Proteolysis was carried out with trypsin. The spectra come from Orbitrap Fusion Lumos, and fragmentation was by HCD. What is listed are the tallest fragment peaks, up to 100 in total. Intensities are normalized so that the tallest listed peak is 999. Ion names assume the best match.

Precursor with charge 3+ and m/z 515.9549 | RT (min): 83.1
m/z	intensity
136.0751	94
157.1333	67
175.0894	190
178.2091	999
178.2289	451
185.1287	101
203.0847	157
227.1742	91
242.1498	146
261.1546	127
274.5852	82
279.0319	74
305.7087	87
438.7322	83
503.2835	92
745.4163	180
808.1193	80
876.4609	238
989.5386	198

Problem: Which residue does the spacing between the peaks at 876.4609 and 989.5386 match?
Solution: Between the peaks lies a gap of 113.0777, matching leucine or isoleucine (L/I), for which the residue mass is 113.0841.

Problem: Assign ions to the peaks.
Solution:
y6	876.4609
y7	989.5386
a2	175.0894
y5	745.4163
b2	203.0847
y2	261.1546
y4	503.2835
y6²⁺	438.7322

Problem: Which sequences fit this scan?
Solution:
1) MAILQIMK[GG]ELNK: confident

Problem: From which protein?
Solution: Transcription intermediary factor 1-beta (TRIM28, Q13263), residues 297 to 308.

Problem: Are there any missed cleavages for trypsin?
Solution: Missed sites: 0.

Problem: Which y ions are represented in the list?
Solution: y2, y4, y5, y6 and y7.

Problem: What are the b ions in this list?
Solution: b2.